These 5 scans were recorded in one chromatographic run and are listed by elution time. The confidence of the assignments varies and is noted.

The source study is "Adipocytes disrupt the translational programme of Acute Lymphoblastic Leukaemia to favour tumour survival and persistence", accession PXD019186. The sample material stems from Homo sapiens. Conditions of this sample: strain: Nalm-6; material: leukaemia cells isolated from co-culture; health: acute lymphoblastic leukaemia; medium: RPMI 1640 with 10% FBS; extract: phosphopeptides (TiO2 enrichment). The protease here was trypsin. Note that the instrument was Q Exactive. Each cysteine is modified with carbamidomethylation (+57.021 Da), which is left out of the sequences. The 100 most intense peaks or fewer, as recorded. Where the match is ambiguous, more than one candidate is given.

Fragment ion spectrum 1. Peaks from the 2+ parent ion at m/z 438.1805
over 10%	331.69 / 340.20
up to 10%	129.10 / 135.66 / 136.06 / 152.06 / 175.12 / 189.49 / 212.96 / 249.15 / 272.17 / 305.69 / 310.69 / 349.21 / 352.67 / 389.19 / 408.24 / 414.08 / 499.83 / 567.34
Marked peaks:
mz,ion
175.12,y(1)
272.17,y(2)
389.19,p-H3PO4++
Sequence: S(+79.97)NHGQPR [probable, 90%]
Modified residues: phosphorylation on S1
Precursor mass error: +2.0 ppm
Share of listed intensity explained: 4%

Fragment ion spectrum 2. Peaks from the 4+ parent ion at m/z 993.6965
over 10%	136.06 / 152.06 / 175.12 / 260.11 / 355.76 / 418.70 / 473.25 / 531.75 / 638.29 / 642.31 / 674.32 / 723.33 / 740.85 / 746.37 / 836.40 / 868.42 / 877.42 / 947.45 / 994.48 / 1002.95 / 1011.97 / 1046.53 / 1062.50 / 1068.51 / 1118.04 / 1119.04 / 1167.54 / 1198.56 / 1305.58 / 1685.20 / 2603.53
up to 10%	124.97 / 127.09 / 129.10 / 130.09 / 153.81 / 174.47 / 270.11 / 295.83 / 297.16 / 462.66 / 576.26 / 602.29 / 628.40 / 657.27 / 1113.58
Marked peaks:
mz,ion
175.12,y(1)
473.25,y(5)
602.29,y(6)
836.40,y(8)
418.70,y(8)++
1062.50,y(10)
531.75,y(10)++
1305.58,y(13)
877.42,y(17)++
947.45,y(9)-H2O
868.42,y(17)-H2O++
1011.97,y(20)-H3PO4++
1068.51,y(21)-H3PO4++
1118.04,y(22)-H3PO4++
260.11,int CV
Sequence: ASGPPGNEHLYENLCVLEAS(+79.97)PTLHGGEPEPHEGPGSR [probable, 90%]
Modified residues: phosphorylation on S20
Precursor mass error: -0.3 ppm
Share of listed intensity explained: 59%

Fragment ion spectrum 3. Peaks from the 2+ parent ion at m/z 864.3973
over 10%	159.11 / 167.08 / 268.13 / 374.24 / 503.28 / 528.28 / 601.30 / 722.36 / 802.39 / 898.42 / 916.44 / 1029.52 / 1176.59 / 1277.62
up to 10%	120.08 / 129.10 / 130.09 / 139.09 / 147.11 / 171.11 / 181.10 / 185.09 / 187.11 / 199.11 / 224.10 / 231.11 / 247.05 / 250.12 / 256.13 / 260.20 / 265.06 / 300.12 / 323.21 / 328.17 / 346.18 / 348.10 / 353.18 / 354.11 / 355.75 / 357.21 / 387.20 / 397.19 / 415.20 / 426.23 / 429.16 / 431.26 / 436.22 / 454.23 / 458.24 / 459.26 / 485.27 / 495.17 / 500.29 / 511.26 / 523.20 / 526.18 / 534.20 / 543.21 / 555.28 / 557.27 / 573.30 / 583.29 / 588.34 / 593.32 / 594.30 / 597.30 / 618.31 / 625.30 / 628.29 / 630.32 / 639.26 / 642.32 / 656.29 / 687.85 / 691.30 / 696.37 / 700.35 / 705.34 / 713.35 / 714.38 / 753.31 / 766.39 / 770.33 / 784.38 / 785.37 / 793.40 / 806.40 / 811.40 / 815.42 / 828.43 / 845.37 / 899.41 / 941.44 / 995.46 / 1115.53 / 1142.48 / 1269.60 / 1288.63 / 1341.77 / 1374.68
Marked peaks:
mz,ion
147.11,y(1)
260.20,y(2)
374.24,y(3)
503.28,y(4)
618.31,y(5)
705.34,y(6)
802.39,y(7)
916.44,y(8)
1029.52,y(9)
1176.59,y(10)
1374.68,y(12)
687.85,y(12)++
187.11,b(2)
354.11,b(3)
129.10,y(1)-H2O
130.09,y(1)-NH3
357.21,y(3)-NH3
485.27,y(4)-H2O
784.38,y(7)-H2O
785.37,y(7)-NH3
898.42,y(8)-H2O
899.41,y(8)-NH3
630.32,y(11)-H2O++
722.36,y(13)-H3PO4++
256.13,b(3)-H3PO4
353.18,b(4)-H3PO4
454.23,b(5)-H3PO4
534.20,b(5)-H2O
601.30,b(6)-H3PO4
714.38,b(7)-H3PO4
828.43,b(8)-H3PO4
159.11,a(2)
815.42,p-H3PO4++
167.08,int PS-H2O
171.11,int PT-CO
181.10,int PT-H2O
185.09,int PS
199.11,int PT
247.05,int S(+79.97)P-H2O
265.06,int S(+79.97)P
300.12,int PSD
328.17,int PTF-H2O
346.18,int PTF
429.16,int PSDE
459.26,int PTFL
543.21,int PSDEN
573.30,int PTFLN
656.29,int PSDENL
120.08,imm(F)
Sequence: SVS(+79.97)PTFLNPSDENLK [confident, 99%]
Modified residues: phosphorylation on S3
Precursor mass error: -0.8 ppm
Share of listed intensity explained: 74%

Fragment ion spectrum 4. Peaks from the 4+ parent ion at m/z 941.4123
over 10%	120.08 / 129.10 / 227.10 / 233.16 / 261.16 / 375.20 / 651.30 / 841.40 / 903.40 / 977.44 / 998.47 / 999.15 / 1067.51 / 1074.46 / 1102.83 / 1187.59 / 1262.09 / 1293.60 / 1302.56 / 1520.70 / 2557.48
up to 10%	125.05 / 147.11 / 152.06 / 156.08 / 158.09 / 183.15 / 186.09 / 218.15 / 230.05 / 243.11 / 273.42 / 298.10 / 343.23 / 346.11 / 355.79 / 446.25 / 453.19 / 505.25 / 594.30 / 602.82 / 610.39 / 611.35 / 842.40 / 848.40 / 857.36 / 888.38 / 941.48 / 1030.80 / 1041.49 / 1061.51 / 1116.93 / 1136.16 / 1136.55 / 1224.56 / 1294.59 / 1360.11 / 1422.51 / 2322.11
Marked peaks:
mz,ion
147.11,y(1)
218.15,y(2)
848.40,y(8)
977.44,y(9)
1187.59,y(11)
594.30,y(11)++
261.16,b(2)
375.20,b(3)
129.10,y(1)-H2O
1360.11,y(24)-H3PO4++
233.16,a(2)
120.08,imm(F)
Sequence: FLNAEGSGGIVGHDEIS(+79.97)RCS(+79.97)LSEPLESDEADLAK [unlikely, 15%] / FLNAEGSGGIVGHDEIS(+79.97)RCSLS(+79.97)EPLESDEADLAK [unlikely, 10%] / FLNAEGSGGIVGHDEISRCS(+79.97)LS(+79.97)EPLESDEADLAK [unlikely, 10%] / FLNAEGS(+79.97)GGIVGHDEISRCS(+79.97)LSEPLESDEADLAK [unlikely, 10%]

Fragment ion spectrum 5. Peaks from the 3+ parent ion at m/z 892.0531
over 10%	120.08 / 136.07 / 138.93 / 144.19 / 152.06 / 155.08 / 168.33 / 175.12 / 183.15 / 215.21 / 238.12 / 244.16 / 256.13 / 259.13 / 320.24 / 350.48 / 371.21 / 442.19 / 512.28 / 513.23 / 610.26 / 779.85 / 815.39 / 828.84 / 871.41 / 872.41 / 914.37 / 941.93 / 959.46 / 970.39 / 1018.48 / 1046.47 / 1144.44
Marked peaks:
mz,ion
244.16,y(2)
610.26,y(5)
970.39,y(9)
1144.44,y(11)
828.84,y(17)++
871.41,b(8)
1018.48,b(9)
512.28,y(5)-H3PO4
815.39,y(8)-H3PO4
959.46,y(10)-H3PO4
1046.47,y(11)-H3PO4
779.85,y(17)-H3PO4++
155.08,int GP
238.12,int PGT-H2O
256.13,int PGT
442.19,int PGTGE
513.23,int PGTGEA
120.08,imm(F)
872.41,b(8) M+1
Sequence: MGPICQLAFPGTGEASSGSTDAQS(+79.97)PK [probable, 90%]
Modified residues: phosphorylation on S24
Precursor mass error: -2.9 ppm
Share of listed intensity explained: 67%